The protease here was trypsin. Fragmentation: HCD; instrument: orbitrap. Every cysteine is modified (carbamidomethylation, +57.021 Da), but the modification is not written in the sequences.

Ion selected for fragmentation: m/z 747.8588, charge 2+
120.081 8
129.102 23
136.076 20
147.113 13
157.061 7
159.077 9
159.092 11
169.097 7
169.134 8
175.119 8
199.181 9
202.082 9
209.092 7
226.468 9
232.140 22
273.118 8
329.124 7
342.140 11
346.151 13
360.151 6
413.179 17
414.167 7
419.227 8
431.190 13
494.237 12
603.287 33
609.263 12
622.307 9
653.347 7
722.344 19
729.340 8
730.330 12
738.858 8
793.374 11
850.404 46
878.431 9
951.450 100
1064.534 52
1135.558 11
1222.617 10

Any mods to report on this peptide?
No.

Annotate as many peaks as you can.
ion	m/z
y(1)	175.119
y(2)	232.140
y(4)	494.237
y(5)	609.263
y(6)	722.344
y(7)	793.374
y(8)	850.404
y(9)	951.450
y(10)	1064.534
y(11)	1135.558
y(12)	1222.617
b(2)	159.077
b(3)	273.118
b(4)	360.151
b(5)	431.190
y(12)-NH3²⁺	603.287
b(4)-H2O	342.140
b(5)-H2O	413.179
b(5)-NH3	414.167
prec-H2O²⁺	738.858
internal-SN	202.082
F immonium	120.081

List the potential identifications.
ASNSAITGAIDFDGR
Probability: 0.99

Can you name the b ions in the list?
b2, b3, b4 and b5.

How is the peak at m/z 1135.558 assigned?
m/z 1135.558 is identified as y(11), representing the last 11 residues (AITGAIDFDGR), charge 1+.